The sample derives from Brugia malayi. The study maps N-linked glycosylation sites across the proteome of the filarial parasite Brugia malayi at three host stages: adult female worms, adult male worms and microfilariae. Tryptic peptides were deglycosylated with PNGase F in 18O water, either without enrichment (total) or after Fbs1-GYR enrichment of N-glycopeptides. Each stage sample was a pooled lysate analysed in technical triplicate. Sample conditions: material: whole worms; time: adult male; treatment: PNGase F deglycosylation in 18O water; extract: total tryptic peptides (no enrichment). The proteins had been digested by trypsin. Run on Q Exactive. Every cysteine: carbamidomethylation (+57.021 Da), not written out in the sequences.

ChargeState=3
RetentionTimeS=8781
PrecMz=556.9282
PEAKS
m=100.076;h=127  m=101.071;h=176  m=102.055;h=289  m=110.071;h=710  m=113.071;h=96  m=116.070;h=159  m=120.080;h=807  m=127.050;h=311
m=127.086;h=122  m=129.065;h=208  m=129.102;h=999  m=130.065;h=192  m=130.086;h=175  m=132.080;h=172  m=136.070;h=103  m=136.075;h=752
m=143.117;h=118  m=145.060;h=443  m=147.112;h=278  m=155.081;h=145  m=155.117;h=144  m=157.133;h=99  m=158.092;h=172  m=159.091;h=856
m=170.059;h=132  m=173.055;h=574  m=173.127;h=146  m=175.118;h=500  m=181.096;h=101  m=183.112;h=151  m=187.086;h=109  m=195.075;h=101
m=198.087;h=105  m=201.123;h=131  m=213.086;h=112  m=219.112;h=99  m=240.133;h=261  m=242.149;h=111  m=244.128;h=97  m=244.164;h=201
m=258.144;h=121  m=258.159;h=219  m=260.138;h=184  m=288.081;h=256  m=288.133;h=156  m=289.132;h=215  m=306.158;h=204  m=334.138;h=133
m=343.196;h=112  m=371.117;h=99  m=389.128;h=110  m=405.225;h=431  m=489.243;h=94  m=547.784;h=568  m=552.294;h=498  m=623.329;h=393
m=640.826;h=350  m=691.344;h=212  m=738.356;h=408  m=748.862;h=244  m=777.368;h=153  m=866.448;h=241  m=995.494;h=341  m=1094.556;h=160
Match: DGDTWVEKDAFVMR
Confidence: 99%
Competing matches: none
Modified residues: none
Elemental formula: C73H109N19O24S
Calculated mass: 1667.7614 Da
Error: +0.8 ppm
Share of listed intensity explained: 59%
Observed mass: 1667.763 Da
Order not fixed by the main ion series: none
Labelled peaks:
102.055: imm E
120.080: imm F
145.060: a2
158.092: y1-17
159.091: imm W
173.055: b2
175.118: y1
219.112: int. AF
240.133: int. EK-18
244.128: int. KD
258.144: int. EK
260.138: int. TW-28
288.081: b3
288.133: int. TW
289.132: y2-17
306.158: y2
334.138: int. DAF
371.117: b4-18
389.128: b4
405.225: y3
489.243: y8-18(2+)
547.784: y9(2+)
552.294: y4
623.329: y5
640.826: y10(2+)
691.344: y11(2+)
738.356: y6
748.862: y12(2+)
777.368: y13(2+)
866.448: y7
995.494: y8
1094.556: y9